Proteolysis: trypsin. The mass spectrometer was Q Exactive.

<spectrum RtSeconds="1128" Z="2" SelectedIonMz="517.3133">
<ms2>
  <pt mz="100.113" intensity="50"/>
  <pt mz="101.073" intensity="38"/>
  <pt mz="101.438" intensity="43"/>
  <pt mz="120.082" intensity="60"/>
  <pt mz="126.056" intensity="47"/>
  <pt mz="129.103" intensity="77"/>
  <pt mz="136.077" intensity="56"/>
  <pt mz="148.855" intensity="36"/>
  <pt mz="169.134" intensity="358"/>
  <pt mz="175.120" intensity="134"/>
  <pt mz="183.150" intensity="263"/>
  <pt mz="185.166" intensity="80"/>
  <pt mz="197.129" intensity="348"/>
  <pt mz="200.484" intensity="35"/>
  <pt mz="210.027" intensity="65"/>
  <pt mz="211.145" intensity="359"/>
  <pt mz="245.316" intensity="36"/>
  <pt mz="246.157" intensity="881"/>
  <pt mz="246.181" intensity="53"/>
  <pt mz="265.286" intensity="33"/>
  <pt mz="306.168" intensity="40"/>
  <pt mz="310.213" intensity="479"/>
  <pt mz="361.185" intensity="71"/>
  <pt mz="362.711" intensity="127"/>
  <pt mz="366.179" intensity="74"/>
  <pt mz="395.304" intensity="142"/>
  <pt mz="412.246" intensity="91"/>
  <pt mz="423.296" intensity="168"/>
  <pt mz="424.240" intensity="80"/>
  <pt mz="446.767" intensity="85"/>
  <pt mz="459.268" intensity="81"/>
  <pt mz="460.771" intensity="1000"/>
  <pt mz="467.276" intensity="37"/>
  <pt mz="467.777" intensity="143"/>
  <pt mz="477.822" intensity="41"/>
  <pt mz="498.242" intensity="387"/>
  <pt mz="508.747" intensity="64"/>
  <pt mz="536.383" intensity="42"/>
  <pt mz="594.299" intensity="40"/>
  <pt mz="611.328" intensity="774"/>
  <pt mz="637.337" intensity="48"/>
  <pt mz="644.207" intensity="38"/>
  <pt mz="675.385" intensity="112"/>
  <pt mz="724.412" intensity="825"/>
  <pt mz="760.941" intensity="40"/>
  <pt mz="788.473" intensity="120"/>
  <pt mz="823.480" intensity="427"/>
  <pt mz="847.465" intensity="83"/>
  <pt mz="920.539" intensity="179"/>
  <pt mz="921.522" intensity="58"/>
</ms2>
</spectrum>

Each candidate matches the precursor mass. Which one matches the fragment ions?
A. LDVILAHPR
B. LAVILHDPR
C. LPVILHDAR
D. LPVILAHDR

C, peptide LPVILHDAR.

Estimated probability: 0.99
Annotated peaks: {"169.13": "internal-PV-CO", "175.12": "y1", "183.15": "a2", "197.13": "internal-PV", "211.15": "b2", "246.16": "y2", "306.17": "y5++", "310.21": "b3", "361.19": "y3", "362.71": "y6++", "366.18": "internal-LHD", "395.30": "a4", "412.25": "y7++", "423.30": "b4", "460.77": "y8++", "498.24": "y4", "536.38": "b5", "594.30": "y5-NH3", "611.33": "y5", "675.39": "internal-PVILHD", "724.41": "y6", "788.47": "b7", "823.48": "y7", "920.54": "y8"}